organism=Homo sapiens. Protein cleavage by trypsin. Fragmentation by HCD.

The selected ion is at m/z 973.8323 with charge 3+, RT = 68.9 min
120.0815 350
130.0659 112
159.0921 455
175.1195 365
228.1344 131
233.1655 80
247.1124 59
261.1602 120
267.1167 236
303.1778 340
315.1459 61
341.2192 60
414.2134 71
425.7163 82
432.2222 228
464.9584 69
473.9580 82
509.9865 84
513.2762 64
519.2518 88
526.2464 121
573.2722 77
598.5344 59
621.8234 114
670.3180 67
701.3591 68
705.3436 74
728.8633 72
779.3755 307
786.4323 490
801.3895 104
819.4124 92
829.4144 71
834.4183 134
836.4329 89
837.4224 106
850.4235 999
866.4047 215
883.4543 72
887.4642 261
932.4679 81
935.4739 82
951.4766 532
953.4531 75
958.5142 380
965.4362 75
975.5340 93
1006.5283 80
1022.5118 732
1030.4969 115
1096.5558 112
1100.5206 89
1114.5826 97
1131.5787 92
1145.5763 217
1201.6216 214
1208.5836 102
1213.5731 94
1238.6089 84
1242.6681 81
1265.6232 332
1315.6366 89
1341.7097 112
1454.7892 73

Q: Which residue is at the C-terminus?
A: Arginine, written R.

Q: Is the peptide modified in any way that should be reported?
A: Yes, modified as follows: oxidation on M24.

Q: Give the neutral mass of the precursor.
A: From (m/z − 1.00728) × 3 we get 2918.475 Da.

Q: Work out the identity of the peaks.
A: 175.12 [y1 +R] | 526.25 [y4 +GFM[+15.9949]] | 850.42 [y7 +PLN] | 425.72 [y7++] | 951.48 [y8 +T] | 1022.51 [y9 +A] | 1208.58 [y10 +W] | 1265.62 [y11 +G] | 228.13 [b2 +IN] | 701.36 [b6] | 829.41 [b7 +Q] | 1114.58 [b9 +WV] | 621.82 [b10++ +Q] | 1341.71 [b11 +V] | 1454.79 [b12 +L] | 786.43 [y7-CH4SO] | 958.51 [y9-CH4SO] | 1201.62 [y11-CH4SO] | 1096.56 [b9-H2O] | 819.41 [b14-NH3++] | 1131.58 [b20-H2O++] | 315.15 [int(QW)] | 341.22 [int(QVL)] | 414.21 [int(QWV)] | 432.22 [int(LNGF)] | 120.08 [immonium F] | 159.09 [immonium W]

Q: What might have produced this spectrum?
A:
1. INKVDMQWVQVLAEGWATPLNGFM[+15.9949]R, secure, 99%

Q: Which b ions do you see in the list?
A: b2, b6, b7, b9, b10, b11 and b12.

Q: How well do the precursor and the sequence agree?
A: We calculate m/z 973.8263, so the error is +6.1 ppm.

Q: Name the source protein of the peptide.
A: Bifunctional 3'-phosphoadenosine 5'-phosphosulfate synthase 1 (PAPSS1, O43252), residues 259 to 283.